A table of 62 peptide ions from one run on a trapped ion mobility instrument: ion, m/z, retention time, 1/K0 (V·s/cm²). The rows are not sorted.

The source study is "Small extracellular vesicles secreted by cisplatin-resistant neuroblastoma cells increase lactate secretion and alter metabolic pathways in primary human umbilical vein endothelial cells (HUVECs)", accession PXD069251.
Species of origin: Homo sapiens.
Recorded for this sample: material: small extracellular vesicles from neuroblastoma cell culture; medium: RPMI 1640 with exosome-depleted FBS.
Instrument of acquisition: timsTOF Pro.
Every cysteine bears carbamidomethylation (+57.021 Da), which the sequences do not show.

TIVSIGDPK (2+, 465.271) RT 21.0 min; 1/K0 = 0.810
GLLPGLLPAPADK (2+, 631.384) RT 42.8 min; 1/K0 = 0.923
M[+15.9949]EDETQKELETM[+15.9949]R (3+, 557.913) RT 11.5 min; 1/K0 = 0.830
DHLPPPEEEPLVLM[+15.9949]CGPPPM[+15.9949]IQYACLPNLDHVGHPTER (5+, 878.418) RT 42.6 min; 1/K0 = 1.066
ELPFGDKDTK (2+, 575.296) RT 16.7 min; 1/K0 = 0.890
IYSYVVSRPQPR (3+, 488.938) RT 18.4 min; 1/K0 = 0.816
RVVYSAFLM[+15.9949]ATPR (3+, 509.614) RT 29.4 min; 1/K0 = 0.827
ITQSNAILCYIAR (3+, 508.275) RT 38.9 min; 1/K0 = 0.798
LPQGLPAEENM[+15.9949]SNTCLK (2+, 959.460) RT 25.5 min; 1/K0 = 1.126
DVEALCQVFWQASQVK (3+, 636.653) RT 51.1 min; 1/K0 = 0.855
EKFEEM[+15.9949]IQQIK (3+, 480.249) RT 21.5 min; 1/K0 = 0.767
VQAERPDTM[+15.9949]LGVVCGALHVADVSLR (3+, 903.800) RT 40.6 min; 1/K0 = 1.123
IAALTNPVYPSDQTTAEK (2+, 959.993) RT 29.1 min; 1/K0 = 1.122
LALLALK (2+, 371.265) RT 35.1 min; 1/K0 = 0.739
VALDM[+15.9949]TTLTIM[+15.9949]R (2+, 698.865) RT 30.3 min; 1/K0 = 0.977
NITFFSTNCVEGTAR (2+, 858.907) RT 35.0 min; 1/K0 = 1.059
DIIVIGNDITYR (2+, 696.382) RT 39.8 min; 1/K0 = 0.991
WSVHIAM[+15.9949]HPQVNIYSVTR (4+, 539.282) RT 31.7 min; 1/K0 = 0.868
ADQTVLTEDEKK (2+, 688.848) RT 11.2 min; 1/K0 = 0.983
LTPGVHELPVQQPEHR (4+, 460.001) RT 19.1 min; 1/K0 = 0.803
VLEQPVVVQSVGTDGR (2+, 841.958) RT 28.1 min; 1/K0 = 1.067
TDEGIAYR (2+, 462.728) RT 13.5 min; 1/K0 = 0.789
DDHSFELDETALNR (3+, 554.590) RT 29.6 min; 1/K0 = 0.818
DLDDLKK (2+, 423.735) RT 12.0 min; 1/K0 = 0.759
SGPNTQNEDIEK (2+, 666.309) RT 10.4 min; 1/K0 = 0.941
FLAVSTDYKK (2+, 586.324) RT 18.7 min; 1/K0 = 0.933
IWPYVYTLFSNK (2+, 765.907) RT 51.8 min; 1/K0 = 1.014
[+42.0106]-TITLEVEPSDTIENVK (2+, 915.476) RT 41.1 min; 1/K0 = 1.104
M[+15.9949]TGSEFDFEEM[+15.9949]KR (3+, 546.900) RT 19.4 min; 1/K0 = 0.835
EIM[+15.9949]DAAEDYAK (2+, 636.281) RT 17.8 min; 1/K0 = 0.962
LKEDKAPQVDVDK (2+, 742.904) RT 11.3 min; 1/K0 = 0.980
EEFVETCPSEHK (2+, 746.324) RT 13.6 min; 1/K0 = 0.979
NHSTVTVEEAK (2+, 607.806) RT 9.4 min; 1/K0 = 0.910
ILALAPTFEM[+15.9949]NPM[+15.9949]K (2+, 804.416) RT 36.1 min; 1/K0 = 1.042
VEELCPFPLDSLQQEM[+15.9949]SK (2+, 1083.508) RT 43.4 min; 1/K0 = 1.189
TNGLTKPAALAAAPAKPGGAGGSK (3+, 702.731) RT 16.6 min; 1/K0 = 0.989
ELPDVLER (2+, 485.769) RT 29.0 min; 1/K0 = 0.825
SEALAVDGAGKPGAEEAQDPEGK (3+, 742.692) RT 18.2 min; 1/K0 = 0.897
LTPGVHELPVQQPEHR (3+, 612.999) RT 19.1 min; 1/K0 = 0.885
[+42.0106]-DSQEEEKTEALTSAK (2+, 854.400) RT 15.2 min; 1/K0 = 1.060
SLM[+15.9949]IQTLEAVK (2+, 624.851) RT 32.2 min; 1/K0 = 0.922
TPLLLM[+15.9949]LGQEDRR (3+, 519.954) RT 32.2 min; 1/K0 = 0.805
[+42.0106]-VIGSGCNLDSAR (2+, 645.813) RT 26.9 min; 1/K0 = 0.949
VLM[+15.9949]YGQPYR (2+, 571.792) RT 19.2 min; 1/K0 = 0.871
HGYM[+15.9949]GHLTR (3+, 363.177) RT 8.8 min; 1/K0 = 0.740
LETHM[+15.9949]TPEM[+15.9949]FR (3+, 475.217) RT 13.8 min; 1/K0 = 0.758
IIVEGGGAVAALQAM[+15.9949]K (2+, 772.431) RT 30.8 min; 1/K0 = 1.144
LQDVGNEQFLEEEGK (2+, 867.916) RT 28.1 min; 1/K0 = 1.056
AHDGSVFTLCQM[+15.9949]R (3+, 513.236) RT 21.1 min; 1/K0 = 0.752
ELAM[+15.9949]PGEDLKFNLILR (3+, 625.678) RT 42.7 min; 1/K0 = 0.874
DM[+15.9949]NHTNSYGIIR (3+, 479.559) RT 17.1 min; 1/K0 = 0.762
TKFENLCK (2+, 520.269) RT 11.1 min; 1/K0 = 0.838
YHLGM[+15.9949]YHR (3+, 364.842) RT 9.9 min; 1/K0 = 0.677
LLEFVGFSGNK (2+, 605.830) RT 39.0 min; 1/K0 = 0.901
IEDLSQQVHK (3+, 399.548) RT 13.2 min; 1/K0 = 0.726
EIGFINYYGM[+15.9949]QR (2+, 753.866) RT 34.5 min; 1/K0 = 1.023
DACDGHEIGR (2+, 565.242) RT 9.5 min; 1/K0 = 0.872
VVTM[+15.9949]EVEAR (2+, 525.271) RT 11.8 min; 1/K0 = 0.866
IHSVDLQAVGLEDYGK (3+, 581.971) RT 32.4 min; 1/K0 = 0.826
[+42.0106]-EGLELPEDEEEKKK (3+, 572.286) RT 20.1 min; 1/K0 = 0.795
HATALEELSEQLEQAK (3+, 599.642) RT 38.2 min; 1/K0 = 0.919
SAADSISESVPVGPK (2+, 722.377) RT 25.7 min; 1/K0 = 0.981